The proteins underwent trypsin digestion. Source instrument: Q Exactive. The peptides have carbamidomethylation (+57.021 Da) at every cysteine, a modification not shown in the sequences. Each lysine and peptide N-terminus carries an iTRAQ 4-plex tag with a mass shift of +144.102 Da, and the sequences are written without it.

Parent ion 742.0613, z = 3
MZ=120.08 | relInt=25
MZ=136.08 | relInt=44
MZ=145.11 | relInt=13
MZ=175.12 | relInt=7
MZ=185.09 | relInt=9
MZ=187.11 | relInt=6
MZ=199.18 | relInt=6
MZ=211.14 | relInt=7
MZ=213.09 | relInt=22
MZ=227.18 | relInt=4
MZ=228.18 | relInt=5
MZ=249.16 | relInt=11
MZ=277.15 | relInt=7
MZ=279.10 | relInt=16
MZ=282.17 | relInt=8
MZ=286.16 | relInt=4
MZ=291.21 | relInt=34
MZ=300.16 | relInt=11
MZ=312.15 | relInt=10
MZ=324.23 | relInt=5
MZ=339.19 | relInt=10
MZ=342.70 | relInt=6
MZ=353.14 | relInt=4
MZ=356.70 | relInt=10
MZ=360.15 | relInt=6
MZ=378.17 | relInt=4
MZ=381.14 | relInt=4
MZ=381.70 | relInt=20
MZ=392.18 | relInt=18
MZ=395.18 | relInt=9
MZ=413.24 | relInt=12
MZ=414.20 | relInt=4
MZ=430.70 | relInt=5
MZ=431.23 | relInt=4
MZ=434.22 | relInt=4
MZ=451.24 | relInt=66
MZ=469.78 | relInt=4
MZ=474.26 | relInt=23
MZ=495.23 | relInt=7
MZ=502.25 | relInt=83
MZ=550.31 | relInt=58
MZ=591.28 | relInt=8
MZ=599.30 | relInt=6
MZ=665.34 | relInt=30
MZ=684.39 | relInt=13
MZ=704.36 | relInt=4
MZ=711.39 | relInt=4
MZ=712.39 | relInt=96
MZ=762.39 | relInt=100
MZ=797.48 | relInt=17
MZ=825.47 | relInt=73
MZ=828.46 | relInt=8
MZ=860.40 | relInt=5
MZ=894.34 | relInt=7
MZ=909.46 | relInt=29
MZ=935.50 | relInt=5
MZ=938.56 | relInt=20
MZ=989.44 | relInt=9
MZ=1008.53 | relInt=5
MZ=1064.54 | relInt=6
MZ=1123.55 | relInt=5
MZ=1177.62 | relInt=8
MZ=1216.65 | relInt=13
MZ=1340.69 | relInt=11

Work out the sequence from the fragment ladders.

Given a precursor m/z of 742.0613 and a charge of 3+, the neutral mass equals 2223.162 Da.

The y series goes from the C-terminus, and its starting value is water plus a proton (19.018):
y1 291.21: +272.19 = K(+144.10)
y2 451.24: +160.03 = C(+57.02)
y3 550.31: +99.07 = V
y4 665.34: +115.03 = D
y5 762.39: +97.05 = P
y6 909.46: +147.07 = F
y7 1008.53: +99.07 = V
y8 1123.55: +115.02 = D
Delta (MH+ - last y): 1100.62 = residues not identified by this step

b series read N-terminus first; origin at a proton (1.007):
b1 282.17: +281.16 = H with the terminal +144.10
b2 339.19: +57.02 = G
b3 502.25: +163.06 = Y
b4 599.30: +97.05 = P
b5 712.39: +113.09 = L/I
b6 825.47: +113.08 = L/I
b7 938.56: +113.09 = L/I
b9 1216.65: +278.09 = a gap that may be D + Y, or F + M, or M + M(+15.99) (this step gives no order)

b 938.56 plus y 1123.55 differs from the neutral mass plus two protons by 163.07 = Y

Peptide: HGYPLILYDVFPDVCK | calculated mass: 2223.164 Da. Note that the steps do not separate L from I.

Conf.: 99%
Identified fragments: 291.21 y1, 451.24 y2, 550.31 y3, 665.34 y4, 762.39 y5, 381.70 y5^2+, 909.46 y6, 1008.53 y7, 1123.55 y8, 282.17 b1, 339.19 b2, 502.25 b3, 599.30 b4, 300.16 b4^2+, 712.39 b5, 356.70 b5^2+, 825.47 b6, 413.24 b6^2+, 938.56 b7, 469.78 b7^2+, 1216.65 b9, 434.22 y2-NH3, 474.26 a3, 684.39 a5, 797.48 a6, 185.09 int(PD-CO), 199.18 int(LI-CO), 211.14 int(PL), 213.09 int(PD), 227.18 int(LI), 249.16 int(LY-CO), 277.15 int(LY), 279.10 int(YD), 312.15 int(PDV), 324.23 int(PLI), 360.15 int(FPD), 378.17 int(YDV), 392.18 int(LYD), 431.23 int(GYPL), 120.08 imm. F, 136.08 imm. Y, 145.11 whole tag